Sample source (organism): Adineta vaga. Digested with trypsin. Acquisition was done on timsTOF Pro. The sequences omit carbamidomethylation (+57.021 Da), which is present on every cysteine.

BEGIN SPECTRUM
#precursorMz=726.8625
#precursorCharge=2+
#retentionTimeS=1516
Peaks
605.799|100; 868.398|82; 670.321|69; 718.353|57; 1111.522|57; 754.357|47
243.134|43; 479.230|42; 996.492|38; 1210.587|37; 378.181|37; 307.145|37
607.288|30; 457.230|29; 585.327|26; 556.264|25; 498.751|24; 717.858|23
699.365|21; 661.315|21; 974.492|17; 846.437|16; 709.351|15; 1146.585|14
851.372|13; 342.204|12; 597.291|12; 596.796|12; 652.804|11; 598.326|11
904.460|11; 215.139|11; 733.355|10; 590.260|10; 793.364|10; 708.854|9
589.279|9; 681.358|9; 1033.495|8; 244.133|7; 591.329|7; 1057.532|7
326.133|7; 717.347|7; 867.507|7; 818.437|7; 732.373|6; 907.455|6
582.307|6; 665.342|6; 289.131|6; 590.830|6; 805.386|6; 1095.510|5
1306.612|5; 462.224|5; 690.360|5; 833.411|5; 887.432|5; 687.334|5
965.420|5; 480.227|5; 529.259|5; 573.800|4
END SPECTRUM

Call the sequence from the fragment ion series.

The precursor is at m/z 726.8625, its charge is 2+, and its neutral mass is 1451.710 Da.

The y series goes from the C-terminus, and its starting value is water plus a proton (19.018):
y2 307.145: +288.127 = a gap that may be C(+57.02) + K (this step gives no order)
y3 378.181: +71.036 = A
y4 479.230: +101.049 = T
y5 607.288: +128.058 = Q
y6 754.357: +147.069 = F
y7 868.398: +114.041 = N
y8 996.492: +128.094 = K
y9 1111.522: +115.030 = D
y10 1210.587: +99.065 = V
Between the last y ion and the whole peptide (MH+): 242.13 = a gap that may be E + L/I, or K + N (this step gives no order)

The b ions, taken from the N-terminus, build up from a proton (1.007):
b2 243.134: +242.127 = a gap that may be E + L/I, or K + N (this step gives no order)
b3 342.204: +99.070 = V
b4 457.230: +115.026 = D
b5 585.327: +128.097 = K
b6 699.365: +114.038 = N
b7 846.437: +147.072 = F
b8 974.492: +128.055 = Q
b10 1146.585: +172.093 = a gap that may be A + T (this step gives no order)
b11 1306.612: +160.027 = C(+57.02)
MH+ - H2O - last b ion: 128.10 = K

Sequence with mass gaps: <gap 242.127>VDKNFQTACK.

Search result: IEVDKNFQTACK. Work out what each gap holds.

- IE: calculated 242.127, observed 242.127
Total: 1451.708 Da calculated, 1451.710 Da from the precursor.

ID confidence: 99%
Peak identities: 215.139 [a(2)], 243.134 [b(2)], 289.131 [y(2)-H2O], 307.145 [y(2)], 342.204 [b(3)], 378.181 [y(3)], 457.230 [b(4)], 479.230 [y(4)], 498.751 [y(8)²⁺], 556.264 [y(9)²⁺], 573.800 [b(10)²⁺], 585.327 [b(5)], 589.279 [y(5)-H2O], 590.260 [y(5)-NH3], 596.796 [y(10)-H2O²⁺], 597.291 [y(10)-NH3²⁺], 605.799 [y(10)²⁺], 607.288 [y(5)], 661.315 [y(11)-H2O²⁺], 670.321 [y(11)²⁺], 681.358 [b(6)-H2O], 699.365 [b(6)], 717.858 [precursor-H2O²⁺], 718.353 [precursor-NH3²⁺], 754.357 [y(6)], 818.437 [a(7)], 846.437 [b(7)], 851.372 [y(7)-NH3], 868.398 [y(7)], 974.492 [b(8)], 996.492 [y(8)], 1057.532 [b(9)-H2O], 1111.522 [y(9)], 1146.585 [b(10)], 1210.587 [y(10)], 1306.612 [b(11)]